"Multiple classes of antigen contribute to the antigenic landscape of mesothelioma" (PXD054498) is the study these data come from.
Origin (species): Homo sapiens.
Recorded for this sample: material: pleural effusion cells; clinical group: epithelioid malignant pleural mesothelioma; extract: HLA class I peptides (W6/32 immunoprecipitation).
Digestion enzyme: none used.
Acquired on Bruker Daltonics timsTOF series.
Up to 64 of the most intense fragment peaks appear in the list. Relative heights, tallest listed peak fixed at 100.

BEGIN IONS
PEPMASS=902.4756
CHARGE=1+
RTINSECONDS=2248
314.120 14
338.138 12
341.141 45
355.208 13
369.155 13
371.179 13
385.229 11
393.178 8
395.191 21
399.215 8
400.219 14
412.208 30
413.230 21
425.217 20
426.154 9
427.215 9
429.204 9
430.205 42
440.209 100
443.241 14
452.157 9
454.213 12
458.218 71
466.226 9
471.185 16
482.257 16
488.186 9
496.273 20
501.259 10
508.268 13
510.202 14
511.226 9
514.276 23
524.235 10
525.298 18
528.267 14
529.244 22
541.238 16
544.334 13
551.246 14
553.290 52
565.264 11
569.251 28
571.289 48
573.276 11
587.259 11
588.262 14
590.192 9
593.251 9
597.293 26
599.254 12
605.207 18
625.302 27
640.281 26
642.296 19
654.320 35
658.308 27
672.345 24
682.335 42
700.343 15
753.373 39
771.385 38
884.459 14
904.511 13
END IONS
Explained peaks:
| m/z | ion |
|---|---|
| 544.334 | y5 |
| 458.218 | b5 |
| 571.289 | b6 +I |
| 700.343 | b7 +E |
| 771.385 | b8 +A |
| 341.141 | b4-H2O |
| 440.209 | b5-H2O |
| 553.290 | b6-H2O |
| 682.335 | b7-H2O |
| 753.373 | b8-H2O |
| 672.345 | a7 |
| 884.459 | precursor-H2O |
| 413.230 | int VIEA |
| 443.241 | int TVIE |
ID: GEATVIEAL, probability 95%; or ATEGVIEAL, probability 5%
More than one sequence is compatible with the scan.
Modifications: none
Precursor error: -8.1 ppm
Share of listed intensity explained: 40%
Bond coverage: 5 of 8
Taxon: Homo sapiens